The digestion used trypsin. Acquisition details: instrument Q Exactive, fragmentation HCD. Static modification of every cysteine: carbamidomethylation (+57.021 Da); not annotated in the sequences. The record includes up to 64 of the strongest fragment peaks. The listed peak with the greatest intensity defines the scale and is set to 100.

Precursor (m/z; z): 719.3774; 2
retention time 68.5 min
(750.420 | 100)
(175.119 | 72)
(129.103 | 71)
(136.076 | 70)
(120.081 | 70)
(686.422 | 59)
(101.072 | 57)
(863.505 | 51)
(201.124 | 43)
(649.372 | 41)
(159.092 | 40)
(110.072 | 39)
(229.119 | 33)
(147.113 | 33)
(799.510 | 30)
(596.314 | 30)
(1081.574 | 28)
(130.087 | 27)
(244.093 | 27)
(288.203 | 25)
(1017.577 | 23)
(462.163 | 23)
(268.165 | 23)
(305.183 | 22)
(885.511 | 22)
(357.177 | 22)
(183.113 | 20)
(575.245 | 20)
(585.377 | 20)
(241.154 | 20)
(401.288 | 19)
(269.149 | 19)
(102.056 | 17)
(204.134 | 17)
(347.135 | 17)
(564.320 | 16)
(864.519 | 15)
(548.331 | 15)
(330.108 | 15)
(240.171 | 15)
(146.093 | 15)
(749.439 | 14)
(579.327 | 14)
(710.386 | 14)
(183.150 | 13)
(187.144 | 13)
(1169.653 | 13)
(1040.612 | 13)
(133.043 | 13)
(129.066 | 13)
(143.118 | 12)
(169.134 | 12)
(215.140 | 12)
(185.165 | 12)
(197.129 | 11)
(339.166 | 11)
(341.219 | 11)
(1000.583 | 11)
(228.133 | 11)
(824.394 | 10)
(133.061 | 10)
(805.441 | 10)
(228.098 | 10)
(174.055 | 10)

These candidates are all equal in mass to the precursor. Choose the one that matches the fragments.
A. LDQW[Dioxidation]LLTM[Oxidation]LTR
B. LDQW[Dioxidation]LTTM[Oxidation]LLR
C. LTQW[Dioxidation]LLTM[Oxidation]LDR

B fits best. In terms of matched b and y ions, the counts are 7 for A, 10 for B and 2 for C.

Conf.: 0.90
Ion assignments:
immonium Q	101.072
immonium W	159.092
y1	175.119
a2	201.124
b2	229.119
y2	288.203
b3-H2O	339.166
b3	357.177
y3	401.288
internal DQW[Dioxidation]	462.163
b4	575.245
y5-CH4SO	585.377
y9-H2O(2+)	596.314
y5	649.372
y6-CH4SO	686.422
y6	750.420
y7-CH4SO	799.510
y7	863.505
y8-CH4SO	1017.577
y8	1081.574